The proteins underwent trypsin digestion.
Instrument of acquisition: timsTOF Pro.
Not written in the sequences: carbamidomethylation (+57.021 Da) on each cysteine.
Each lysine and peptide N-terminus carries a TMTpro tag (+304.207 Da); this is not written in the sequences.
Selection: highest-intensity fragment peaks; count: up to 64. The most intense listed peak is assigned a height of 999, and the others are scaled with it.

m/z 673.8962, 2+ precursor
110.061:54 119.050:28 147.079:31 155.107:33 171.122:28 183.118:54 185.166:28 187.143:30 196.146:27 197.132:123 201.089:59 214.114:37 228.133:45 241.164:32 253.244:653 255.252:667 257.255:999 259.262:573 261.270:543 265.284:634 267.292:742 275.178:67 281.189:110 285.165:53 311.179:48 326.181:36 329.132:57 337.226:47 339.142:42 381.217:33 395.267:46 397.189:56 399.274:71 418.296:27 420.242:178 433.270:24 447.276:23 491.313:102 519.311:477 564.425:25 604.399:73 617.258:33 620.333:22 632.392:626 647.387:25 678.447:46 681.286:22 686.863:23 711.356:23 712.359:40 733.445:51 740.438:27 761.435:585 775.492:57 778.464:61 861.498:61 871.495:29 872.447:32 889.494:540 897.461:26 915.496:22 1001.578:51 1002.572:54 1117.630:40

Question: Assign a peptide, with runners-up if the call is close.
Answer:
1) DVIEQLNLV [good, 95%]

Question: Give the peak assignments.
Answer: b1 = 420.242, b2 = 519.311, b3 = 632.392, b4 = 761.435, b5 = 889.494, b6 = 1002.572, b5-H2O = 871.495, a2 = 491.313, a3 = 604.399, a4 = 733.445, a5 = 861.498